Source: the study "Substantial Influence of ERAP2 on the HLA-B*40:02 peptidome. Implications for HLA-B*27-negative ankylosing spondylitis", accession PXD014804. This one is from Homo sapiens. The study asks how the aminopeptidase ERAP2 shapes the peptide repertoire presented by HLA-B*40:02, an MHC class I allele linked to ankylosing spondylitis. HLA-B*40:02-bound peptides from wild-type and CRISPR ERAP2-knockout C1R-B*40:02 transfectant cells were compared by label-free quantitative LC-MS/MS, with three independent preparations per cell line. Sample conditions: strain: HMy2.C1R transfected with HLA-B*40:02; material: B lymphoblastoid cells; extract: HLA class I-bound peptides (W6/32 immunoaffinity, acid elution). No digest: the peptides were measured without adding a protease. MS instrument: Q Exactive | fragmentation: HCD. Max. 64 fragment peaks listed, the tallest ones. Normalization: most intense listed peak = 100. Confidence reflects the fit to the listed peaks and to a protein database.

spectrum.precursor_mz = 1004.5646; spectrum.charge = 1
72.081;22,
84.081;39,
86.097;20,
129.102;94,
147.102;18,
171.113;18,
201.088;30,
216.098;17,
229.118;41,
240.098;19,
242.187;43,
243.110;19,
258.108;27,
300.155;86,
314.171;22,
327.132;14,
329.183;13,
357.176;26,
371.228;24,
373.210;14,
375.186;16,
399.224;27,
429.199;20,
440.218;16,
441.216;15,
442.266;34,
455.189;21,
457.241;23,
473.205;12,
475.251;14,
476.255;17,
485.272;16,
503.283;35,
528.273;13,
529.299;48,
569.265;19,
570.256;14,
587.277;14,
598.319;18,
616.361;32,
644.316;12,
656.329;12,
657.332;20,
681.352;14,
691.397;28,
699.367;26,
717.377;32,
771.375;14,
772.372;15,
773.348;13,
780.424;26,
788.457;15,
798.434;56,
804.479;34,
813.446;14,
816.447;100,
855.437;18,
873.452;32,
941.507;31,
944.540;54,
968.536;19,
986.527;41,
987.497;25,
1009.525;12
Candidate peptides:
#1 AELKSSTVGL (99%)
Modified residues: none
Chemical formula: C43H77N11O16
Explained intensity: 33%
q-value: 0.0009
Precursor neutral mass: 1003.557 Da
Residues the ladder does not order: A1-E2, S6-T7, G9-L10
Fragment assignments:
691.397  y7
804.479  y8 +L
201.088  b2 +AE
314.171  b3 +L
442.266  b4 +K
529.299  b5 +S
717.377  b7 +ST
816.447  b8 +V
171.113  y2-H2O
371.228  y4-H2O
598.319  b6-H2O
699.367  b7-H2O
798.434  b8-H2O
375.186  int. SSTV
72.081  imm. V
84.081  imm. K-NH3
86.097  imm. L/I